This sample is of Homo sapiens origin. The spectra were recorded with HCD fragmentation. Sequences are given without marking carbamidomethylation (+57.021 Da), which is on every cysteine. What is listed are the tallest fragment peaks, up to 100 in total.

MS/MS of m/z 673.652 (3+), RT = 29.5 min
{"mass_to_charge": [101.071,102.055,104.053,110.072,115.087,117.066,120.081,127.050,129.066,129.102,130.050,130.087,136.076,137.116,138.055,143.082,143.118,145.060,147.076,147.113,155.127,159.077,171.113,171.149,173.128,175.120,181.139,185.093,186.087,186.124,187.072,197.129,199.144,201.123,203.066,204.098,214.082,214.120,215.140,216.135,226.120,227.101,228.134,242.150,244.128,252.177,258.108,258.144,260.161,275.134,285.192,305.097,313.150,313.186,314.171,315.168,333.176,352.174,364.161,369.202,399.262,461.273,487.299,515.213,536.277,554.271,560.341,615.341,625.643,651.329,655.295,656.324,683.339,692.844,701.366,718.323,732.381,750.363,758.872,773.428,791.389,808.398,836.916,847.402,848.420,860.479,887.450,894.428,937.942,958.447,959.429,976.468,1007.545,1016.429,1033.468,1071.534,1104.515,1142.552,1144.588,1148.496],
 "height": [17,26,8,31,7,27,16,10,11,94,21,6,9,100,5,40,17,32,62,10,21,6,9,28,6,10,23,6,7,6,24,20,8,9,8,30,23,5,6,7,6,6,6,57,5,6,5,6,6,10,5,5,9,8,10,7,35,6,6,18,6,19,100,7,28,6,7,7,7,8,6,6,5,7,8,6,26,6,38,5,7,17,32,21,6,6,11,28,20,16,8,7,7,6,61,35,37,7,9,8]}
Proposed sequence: GSSN(+0.98)GVDQEHFSNVVKGEK
Confidence in the match: secure, 99%
Not ruled out: n/a
Formula: C84H131N25O33; Monoisotopic mass: 2017.9341 Da; Share of listed intensity explained: 34%; Cleavages seen: 12 of 18; Neutral mass: 2017.934 Da
Fragment ions: Imm-Q (101.071), Imm-E (102.055), Imm-H (110.072), a2 (117.066), Imm-F (120.081), b2-18 (127.050), y1-18 (129.102), y1-17 (130.087), b2 (145.060), y1 (147.113), a3 (204.098), b3-18 (214.082), y2-18 (258.144), int. VKG (285.192), int. NVV (313.186), y3-18 (315.168), y3 (333.176), y4 (461.273), y5 (560.341), y12-17^2+ (692.844), y12^2+ (701.366), y13-17^2+ (750.363), y13^2+ (758.872), y14^2+ (808.398), y15^2+ (836.916), y8 (860.479), y16^2+ (894.428), y17^2+ (937.942), y9 (1007.545)